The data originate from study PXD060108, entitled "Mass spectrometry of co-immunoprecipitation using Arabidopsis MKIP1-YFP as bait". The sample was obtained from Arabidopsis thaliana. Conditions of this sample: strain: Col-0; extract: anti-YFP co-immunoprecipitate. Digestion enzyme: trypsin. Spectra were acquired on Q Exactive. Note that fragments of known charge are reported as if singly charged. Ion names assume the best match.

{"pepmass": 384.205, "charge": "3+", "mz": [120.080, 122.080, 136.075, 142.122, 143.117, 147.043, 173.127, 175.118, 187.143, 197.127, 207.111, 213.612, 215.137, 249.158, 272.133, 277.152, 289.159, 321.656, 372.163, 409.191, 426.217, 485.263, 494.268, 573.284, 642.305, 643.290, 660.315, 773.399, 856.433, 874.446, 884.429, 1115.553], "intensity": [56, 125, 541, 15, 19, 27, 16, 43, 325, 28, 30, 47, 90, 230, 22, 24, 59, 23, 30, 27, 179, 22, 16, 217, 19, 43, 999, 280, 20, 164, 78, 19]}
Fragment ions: y(1) (175.12), y(2) (289.16), y(3) (426.22), y(3) 2+ (213.61), y(4) (573.28), y(5) (660.32), y(6) (773.40), y(7) (874.45), y(8) 2+ (494.27), b(2) (277.15), y(2)-NH3 (272.13), y(3)-NH3 (409.19), y(5)-H2O (642.31), y(5)-NH3 (643.29), y(5)-H2O 2+ (321.66), y(7)-H2O (856.43), y(8)-H2O 2+ (485.26), a(2) (249.16), internal LT-CO (187.14), internal LT-H2O (197.13), internal LT (215.14), internal SFH (372.16), F immonium (120.08), Y immonium (136.08)
Interpretation: YLTLSFHNR (secure, 99%)
PTMs: none
Theoretical neutral mass: 1149.5931 Da
Matched intensity: 91%
Bonds covered: 8 of 8
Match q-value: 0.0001
Observed mass: 1149.593 Da